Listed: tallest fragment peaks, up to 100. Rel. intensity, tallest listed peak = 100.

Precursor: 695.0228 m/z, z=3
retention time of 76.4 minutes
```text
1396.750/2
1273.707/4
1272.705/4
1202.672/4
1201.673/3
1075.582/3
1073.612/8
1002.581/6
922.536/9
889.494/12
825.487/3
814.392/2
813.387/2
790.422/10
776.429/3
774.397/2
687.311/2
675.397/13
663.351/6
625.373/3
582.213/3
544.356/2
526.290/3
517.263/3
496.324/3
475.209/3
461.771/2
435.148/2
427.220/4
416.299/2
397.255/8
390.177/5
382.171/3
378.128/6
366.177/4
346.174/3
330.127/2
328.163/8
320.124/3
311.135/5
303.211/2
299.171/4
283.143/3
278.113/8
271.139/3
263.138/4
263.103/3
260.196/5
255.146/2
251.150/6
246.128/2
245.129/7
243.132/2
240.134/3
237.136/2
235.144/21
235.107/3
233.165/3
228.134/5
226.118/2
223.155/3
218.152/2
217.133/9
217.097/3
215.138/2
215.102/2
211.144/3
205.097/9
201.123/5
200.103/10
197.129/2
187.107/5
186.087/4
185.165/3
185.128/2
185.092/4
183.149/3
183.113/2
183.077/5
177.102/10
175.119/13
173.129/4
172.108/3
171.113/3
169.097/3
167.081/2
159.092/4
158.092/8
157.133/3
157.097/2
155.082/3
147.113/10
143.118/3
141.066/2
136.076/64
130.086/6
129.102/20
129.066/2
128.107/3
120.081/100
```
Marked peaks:
120.081	imm F
129.102	y1-H2O
130.086	y1-NH3
136.076	imm Y
147.113	y1
157.097	int(VG)
167.081	int(PS-H2O)
173.129	int(SI-CO)
183.113	int(SI-H2O)
185.092	int(PS)
201.123	int(SI)
215.138	int(IE-CO)
223.155	int(HI-CO)
235.144	a2
237.136	int(VH)
243.132	int(IE)
245.129	b2-H2O
251.150	int(HI)
260.196	y2
263.138	b2
278.113	int(GGY)
328.163	int(PFT-H2O)
346.174	int(PFT)
366.177	int(EVH)
397.255	y3
427.220	int(EPSI)
461.771	y8++
496.324	y4
526.290	y9++
625.373	y5
687.311	b6
825.487	y7
922.536	y8
1396.750	y12
ID: YVGGYFPFTEPSIEVHIK
Assignment confidence: confident, 99%
Mods: none
Molecular formula: C101H143N21O27
Theoretical neutral mass: 2082.0462 Da
Precursor mass error: +0.2 ppm
Explained intensity: 54%
Bonds covered: 10 of 17
Protein: phenylalanine--tRNA ligase (pheS, Q73RH9)
Taxon: Treponema denticola
Neutral mass: 2082.047 Da

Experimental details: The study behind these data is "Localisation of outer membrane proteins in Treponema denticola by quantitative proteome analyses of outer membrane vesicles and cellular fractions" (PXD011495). organism=Treponema denticola ATCC 35405. The sample: strain: ATCC 35405. Peptides were produced with trypsin as the protease. Recorded on Q Exactive.